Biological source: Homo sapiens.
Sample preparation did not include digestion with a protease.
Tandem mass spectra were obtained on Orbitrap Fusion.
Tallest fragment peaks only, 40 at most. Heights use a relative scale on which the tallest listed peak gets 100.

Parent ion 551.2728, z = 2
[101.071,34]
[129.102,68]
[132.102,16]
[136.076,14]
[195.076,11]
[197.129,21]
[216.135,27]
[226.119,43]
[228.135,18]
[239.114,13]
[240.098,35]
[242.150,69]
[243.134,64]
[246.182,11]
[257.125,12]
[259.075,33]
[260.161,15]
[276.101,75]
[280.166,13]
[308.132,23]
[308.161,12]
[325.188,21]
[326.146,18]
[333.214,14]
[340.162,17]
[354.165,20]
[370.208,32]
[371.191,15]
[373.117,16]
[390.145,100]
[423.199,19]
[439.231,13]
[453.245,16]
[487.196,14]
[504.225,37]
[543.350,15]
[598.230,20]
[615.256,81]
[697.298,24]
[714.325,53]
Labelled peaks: [(101.07, "Imm-Q"), (132.10, "y(1)"), (226.12, "internal-PQ"), (228.14, "internal-QV"), (242.15, "y(2)-H2O"), (243.13, "y(2)-NH3"), (257.13, "internal-QQ"), (259.08, "b(2)-NH3"), (260.16, "y(2)"), (276.10, "b(2)"), (325.19, "internal-PQV"), (326.15, "b(3)-CH4SO"), (340.16, "internal-QNP"), (370.21, "y(3)-H2O"), (371.19, "y(3)-NH3"), (373.12, "b(3)-NH3"), (390.15, "b(3)"), (423.20, "b(4)-CH4SO"), (439.23, "internal-NPQV"), (453.25, "internal-PQVQ"), (487.20, "b(4)"), (598.23, "b(5)-NH3"), (615.26, "b(5)"), (697.30, "b(6)-NH3"), (714.33, "b(6)")]
Possible peptides: {"M[+15.9949]QNPQVQQL": "99%"}
Mods: oxidation on M1; Elemental formula: C45H76N14O16S; Theoretical neutral mass: 1100.5284 Da; Precursor mass error: +2.4 ppm; Bond coverage: 7 of 8; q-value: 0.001; Protein's organism: Homo sapiens; Neutral mass: 1100.531 Da; Order taken from the database: M1-Q2